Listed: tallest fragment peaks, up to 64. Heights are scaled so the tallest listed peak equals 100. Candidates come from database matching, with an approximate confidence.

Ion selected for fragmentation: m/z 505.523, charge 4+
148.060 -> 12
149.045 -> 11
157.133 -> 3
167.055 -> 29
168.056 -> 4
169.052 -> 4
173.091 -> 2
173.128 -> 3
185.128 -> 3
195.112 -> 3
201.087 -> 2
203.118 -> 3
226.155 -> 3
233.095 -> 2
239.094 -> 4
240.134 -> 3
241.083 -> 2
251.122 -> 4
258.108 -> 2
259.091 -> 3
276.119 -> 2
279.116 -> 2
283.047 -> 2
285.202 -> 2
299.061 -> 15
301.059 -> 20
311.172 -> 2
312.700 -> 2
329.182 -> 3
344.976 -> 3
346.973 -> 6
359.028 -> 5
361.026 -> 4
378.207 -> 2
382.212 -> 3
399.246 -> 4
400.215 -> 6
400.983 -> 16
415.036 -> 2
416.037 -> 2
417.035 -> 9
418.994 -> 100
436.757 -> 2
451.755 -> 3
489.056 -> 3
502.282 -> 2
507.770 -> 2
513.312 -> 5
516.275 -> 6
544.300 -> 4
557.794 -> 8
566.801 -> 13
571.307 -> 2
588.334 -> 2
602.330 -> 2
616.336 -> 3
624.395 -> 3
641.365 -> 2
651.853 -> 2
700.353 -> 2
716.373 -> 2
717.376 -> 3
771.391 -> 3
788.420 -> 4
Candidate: RKNPKFMETVAEKALQE, probability 0.99
Formula: C88H147N25O27S | Theoretical neutral mass: 2018.0619 Da | Explained intensity: 25% | From protein: Clusterin (CLU, P10909) | Position in protein: 425-441 | Protein's organism: Homo sapiens
Peak labels: {"566.80": "b9^2", "148.06": "y1", "557.79": "b9-H2O^2", "516.28": "b8^2", "399.25": "b3", "788.42": "y7", "544.30": "b14^3", "451.76": "b7^2", "259.09": "y2-NH3", "624.40": "b5", "717.38": "y6", "771.39": "y7-NH3", "329.18": "internal-AEK", "616.34": "b10^2", "716.37": "b12^2", "258.11": "y2-H2O", "588.33": "y5", "651.85": "b11^2", "276.12": "y2", "312.70": "b5^2", "571.31": "y5-NH3", "700.35": "y6-NH3", "285.20": "b2", "311.17": "internal-AEK-H2O", "378.21": "b9^3", "507.77": "b8-NH3^2"}

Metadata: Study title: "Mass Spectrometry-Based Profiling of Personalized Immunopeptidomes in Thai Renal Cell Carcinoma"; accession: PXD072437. The sample material stems from Homo sapiens. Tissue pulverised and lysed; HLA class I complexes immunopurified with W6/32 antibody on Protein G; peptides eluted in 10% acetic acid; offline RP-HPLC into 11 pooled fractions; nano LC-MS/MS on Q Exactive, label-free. Recorded for this sample: material: kidney tumour tissue; clinical group: renal cell carcinoma; extract: HLA class I immunopeptides (W6/32 immunoprecipitation); fraction: 4. The samples were not digested with a protease. Acquisition instrument: Q Exactive HF.